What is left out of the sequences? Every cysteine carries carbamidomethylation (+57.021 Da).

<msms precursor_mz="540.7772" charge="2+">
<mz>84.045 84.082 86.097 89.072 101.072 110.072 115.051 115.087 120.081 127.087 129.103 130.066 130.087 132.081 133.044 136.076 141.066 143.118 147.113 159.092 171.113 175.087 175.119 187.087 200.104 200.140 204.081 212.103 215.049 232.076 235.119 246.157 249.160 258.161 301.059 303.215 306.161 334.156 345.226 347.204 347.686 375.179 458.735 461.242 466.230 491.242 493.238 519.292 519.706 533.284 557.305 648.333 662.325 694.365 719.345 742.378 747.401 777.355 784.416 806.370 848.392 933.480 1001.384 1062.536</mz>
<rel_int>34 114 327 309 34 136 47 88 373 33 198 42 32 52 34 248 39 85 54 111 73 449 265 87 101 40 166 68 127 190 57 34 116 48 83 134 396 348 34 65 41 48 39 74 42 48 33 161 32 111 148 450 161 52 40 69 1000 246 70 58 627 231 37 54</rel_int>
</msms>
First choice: FWVESEKR (confidence 99%)
Modified residues: none; Formula: C50H73N13O14; Calculated monoisotopic mass: 1079.5400 Da; Error: -0.1 ppm; Bond coverage: 6 of 7; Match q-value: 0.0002; Precursor neutral mass: 1079.540 Da; Stretches of unproven order: S5-E6
Peak labels: imm(E-H2O) at 84.05, imm(K-NH3) at 84.08, imm(F) at 120.08, imm(W) at 159.09, y1 at 175.12, y2 at 303.22, a2 at 306.16, b2 at 334.16, y7-NH3++ at 458.74, y4 at 519.29, y5 at 648.33, y6 at 747.40, y7 at 933.48

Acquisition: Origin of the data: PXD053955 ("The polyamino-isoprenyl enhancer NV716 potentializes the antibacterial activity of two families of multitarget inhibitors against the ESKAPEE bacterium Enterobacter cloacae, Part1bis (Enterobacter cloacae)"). The sample derives from Enterobacter cloacae. Experimental condition: strain: ATCC 23355; material: cell lysate; extract: streptavidin enrichment of click-labelled proteins. The protein sample was treated with trypsin for digestion. Which instrument? Q Exactive Plus. The peak lists were processed by MaxQuant, which moves fragments of known charge to their 1+ m/z.